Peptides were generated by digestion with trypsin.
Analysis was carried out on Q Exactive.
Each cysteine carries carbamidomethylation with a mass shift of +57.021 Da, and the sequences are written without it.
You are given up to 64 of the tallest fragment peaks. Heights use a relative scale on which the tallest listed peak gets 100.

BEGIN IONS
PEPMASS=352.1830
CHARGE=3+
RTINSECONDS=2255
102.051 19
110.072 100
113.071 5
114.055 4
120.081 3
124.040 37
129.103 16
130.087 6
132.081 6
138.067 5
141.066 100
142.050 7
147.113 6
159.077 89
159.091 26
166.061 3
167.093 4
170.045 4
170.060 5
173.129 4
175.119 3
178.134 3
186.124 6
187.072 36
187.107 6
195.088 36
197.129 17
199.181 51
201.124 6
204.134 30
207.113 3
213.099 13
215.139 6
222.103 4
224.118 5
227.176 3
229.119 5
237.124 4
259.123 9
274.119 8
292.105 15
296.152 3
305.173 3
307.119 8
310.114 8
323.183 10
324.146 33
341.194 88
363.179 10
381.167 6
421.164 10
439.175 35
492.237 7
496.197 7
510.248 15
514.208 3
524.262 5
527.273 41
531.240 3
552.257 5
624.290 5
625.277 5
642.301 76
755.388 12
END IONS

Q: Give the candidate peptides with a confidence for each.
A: GELIDWHGK
Chance of being right: 99%

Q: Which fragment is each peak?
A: 110.072: immonium H, 159.077: a2, 341.194: y3, 642.301: y5, 199.181: int(LI-CO), 527.273: y4, 195.088: int(HG), 187.072: b2, 439.175: int(DWH), 324.146: int(WH), 204.134: y2, 159.091: immonium W, 129.103: y1-H2O, 755.388: y6, 323.183: y3-H2O, 496.197: int(DWHG), 201.124: int(ID-CO), 186.124: y2-H2O, 130.087: y1-NH3, 187.107: y2-NH3, 147.113: y1, 381.167: int(WHG), 624.290: y5-H2O, 552.257: int(IDWH), 229.119: int(ID), 625.277: y5-NH3, 167.093: int(HG-CO), 227.176: int(LI), 296.152: int(WH-CO)